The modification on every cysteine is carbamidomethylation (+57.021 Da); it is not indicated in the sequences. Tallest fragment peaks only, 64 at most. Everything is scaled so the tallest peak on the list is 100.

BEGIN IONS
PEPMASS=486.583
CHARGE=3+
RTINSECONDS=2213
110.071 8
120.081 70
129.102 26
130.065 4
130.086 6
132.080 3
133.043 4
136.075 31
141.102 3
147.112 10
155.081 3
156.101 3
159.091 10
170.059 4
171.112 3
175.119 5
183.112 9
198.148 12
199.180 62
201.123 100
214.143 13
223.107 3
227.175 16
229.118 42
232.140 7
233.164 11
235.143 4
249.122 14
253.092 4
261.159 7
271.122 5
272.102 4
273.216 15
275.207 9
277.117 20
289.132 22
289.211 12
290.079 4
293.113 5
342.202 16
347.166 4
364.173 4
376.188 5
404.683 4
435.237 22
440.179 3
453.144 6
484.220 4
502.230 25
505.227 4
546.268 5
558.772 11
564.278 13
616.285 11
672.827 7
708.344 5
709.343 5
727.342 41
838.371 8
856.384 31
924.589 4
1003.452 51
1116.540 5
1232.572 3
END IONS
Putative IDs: {"ILDIFEYECKK": "very high"}
Formula: C67H104N14O20S | Theoretical neutral mass: 1456.7272 Da | Share of listed intensity explained: 82% | Backbone bonds with an ion: 10 of 10 | From protein: Adhesion G protein-coupled receptor F5 (ADGRF5, Q8IZF2)
Assigned peaks: immonium F at 120.081 | y1-H2O at 129.102 | y1-NH3 at 130.086 | immonium C(cam) at 133.043 | immonium Y at 136.075 | y1 at 147.112 | a2 at 199.180 | int. LD-CO at 201.123 | b2 at 227.175 | int. LD at 229.118 | int. IF-CO at 233.164 | int. FE-CO at 249.122 | int. IF at 261.159 | y2 at 275.207 | int. FE at 277.117 | int. CK at 289.132 | int. EC at 290.079 | int. EY at 293.113 | b3 at 342.202 | y5²⁺ at 364.173 | int. DIF at 376.188 | y3 at 435.237 | int. FEY at 440.179 | int. YEC at 453.144 | y7²⁺ at 502.230 | int. DIFE at 505.227 | y4-H2O at 546.268 | y8²⁺ at 558.772 | y4 at 564.278 | y9²⁺ at 616.285 | y10²⁺ at 672.827 | y5 at 727.342 | y6-H2O at 838.371 | y6 at 856.384 | y7 at 1003.452 | y8 at 1116.540

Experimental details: Species of origin: Homo sapiens. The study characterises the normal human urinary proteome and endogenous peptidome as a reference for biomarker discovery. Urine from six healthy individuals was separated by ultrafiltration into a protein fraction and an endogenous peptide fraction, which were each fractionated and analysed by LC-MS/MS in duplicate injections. Sample conditions: material: urine; clinical group: healthy; extract: protein fraction (ultrafiltration retentate, digested); fraction: fraction 6; method: LC-MS/MS, Q Exactive. Fragmentation = HCD.